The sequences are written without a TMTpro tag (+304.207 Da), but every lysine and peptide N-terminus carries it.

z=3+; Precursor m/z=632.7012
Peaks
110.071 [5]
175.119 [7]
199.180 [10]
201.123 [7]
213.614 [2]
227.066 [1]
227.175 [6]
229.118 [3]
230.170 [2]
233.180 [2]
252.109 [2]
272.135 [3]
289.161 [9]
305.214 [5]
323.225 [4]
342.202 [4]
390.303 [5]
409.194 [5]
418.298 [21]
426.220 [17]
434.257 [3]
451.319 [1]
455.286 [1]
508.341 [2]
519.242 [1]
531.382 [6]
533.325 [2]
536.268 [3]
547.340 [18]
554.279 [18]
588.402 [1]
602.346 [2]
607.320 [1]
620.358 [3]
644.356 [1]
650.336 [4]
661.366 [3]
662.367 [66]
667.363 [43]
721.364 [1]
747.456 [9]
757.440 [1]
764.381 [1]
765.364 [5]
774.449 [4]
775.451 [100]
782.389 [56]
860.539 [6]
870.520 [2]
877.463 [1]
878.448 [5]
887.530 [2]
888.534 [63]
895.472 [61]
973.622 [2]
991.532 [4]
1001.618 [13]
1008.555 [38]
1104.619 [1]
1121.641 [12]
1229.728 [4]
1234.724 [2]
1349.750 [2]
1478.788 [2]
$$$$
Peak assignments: [(175.119, "y1"), (289.161, "y2"), (426.220, "y3"), (213.614, "y3++"), (554.279, "y4"), (667.363, "y5"), (782.389, "y6"), (895.472, "y7"), (1008.555, "y8"), (1121.641, "y9"), (1234.724, "y10"), (1349.750, "y11"), (1478.788, "y12"), (418.298, "b1"), (547.340, "b2"), (662.367, "b3"), (775.451, "b4"), (888.534, "b5"), (1001.618, "b6"), (1229.728, "b8"), (272.135, "y2-NH3"), (409.194, "y3-NH3"), (536.268, "y4-H2O"), (650.336, "y5-NH3"), (764.381, "y6-H2O"), (765.364, "y6-NH3"), (877.463, "y7-H2O"), (878.448, "y7-NH3"), (991.532, "y8-NH3"), (1104.619, "y9-NH3"), (644.356, "b3-H2O"), (757.440, "b4-H2O"), (870.520, "b5-H2O"), (390.303, "a1"), (747.456, "a4"), (860.539, "a5"), (973.622, "a6"), (199.180, "internal LL-CO"), (201.123, "internal N(deam)L-CO"), (227.175, "internal LL"), (229.118, "internal N(deam)L"), (252.109, "internal HN"), (342.202, "internal N(deam)LL"), (455.286, "internal N(deam)LLL"), (110.071, "immonium H"), (305.214, "whole tag")]
Leading candidate: LEN(deam)LLLLDLQHNR 0.99
Modifications: deamidation on N3
Formula: C78[13C]7H143N21[15N]2O25
Theoretical neutral mass: 1895.0801 Da
Intensity explained: 94%
Taxon: Mus musculus
Residues the ladder does not order: none

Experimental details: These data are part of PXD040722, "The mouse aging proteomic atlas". Sample from Mus musculus. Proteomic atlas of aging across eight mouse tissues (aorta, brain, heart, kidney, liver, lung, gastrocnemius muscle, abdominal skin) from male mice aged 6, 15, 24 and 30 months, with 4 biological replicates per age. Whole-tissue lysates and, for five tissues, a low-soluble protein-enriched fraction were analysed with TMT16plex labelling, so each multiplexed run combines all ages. Conditions of this sample: strain: C57BL/6J; genotype: wild type; mixed in run: ages 6, 15, 24 and 30 months. Digestion of the proteins employed trypsin. Instrument = Orbitrap Fusion Lumos.